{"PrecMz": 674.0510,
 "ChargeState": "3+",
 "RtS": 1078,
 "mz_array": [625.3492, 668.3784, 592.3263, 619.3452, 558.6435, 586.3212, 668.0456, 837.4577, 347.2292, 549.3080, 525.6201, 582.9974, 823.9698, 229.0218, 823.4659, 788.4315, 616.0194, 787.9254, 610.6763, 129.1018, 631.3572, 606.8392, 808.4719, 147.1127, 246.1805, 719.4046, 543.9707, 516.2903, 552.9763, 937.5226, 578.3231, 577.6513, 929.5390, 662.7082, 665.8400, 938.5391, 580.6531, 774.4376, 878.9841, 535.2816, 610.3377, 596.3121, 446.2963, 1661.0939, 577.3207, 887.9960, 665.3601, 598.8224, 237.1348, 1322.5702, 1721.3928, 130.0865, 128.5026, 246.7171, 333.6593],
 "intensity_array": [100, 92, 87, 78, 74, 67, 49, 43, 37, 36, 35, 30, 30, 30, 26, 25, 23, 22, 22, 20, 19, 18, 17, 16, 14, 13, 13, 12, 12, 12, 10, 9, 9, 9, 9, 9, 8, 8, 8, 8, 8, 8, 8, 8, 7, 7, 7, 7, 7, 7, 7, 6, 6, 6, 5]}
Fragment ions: 147.1127 y1 +K | 246.1805 y2 +V | 347.2292 y3 +T | 446.2963 y4 +V | 808.4719 y8 | 631.3572 y18 3+ | 606.8392 b11 2+ | 719.4046 b14 2+ +PGA | 787.9254 b15 2+ +H | 837.4577 b16 2+ +V | 887.9960 b17 2+ +T | 937.5226 b18 2+ +V | 129.1018 y1-H2O | 130.0865 y1-NH3 | 878.9841 b17-H2O 2+ | 668.0456 precursor-H2O 3+ | 668.3784 precursor-NH3 3+ | 788.4315 b15 2+ M+1
Candidate peptides:
1. KRAVAREESGKPGAHVTVK 0.90
PTMs: none
Elemental formula: C86H150N30O26
Error: -1.3 ppm
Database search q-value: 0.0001
From protein: Heterogeneous nuclear ribonucleoproteins A2/B1 (HNRNPA2B1, P22626)
Protein positions: 94-112
Organism: Homo sapiens
Measured neutral mass: 2019.131 Da
Order not fixed by the main ion series: R2-K11, P12-A14

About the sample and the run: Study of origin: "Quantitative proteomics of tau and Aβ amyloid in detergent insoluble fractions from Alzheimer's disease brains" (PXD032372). The sample was sourced from Homo sapiens. The sample: material: frontal cortex; clinical group: Alzheimer's disease. The protein sample was treated with Lys-N for digestion. MS/MS on Orbitrap Eclipse, fragmentation by HCD.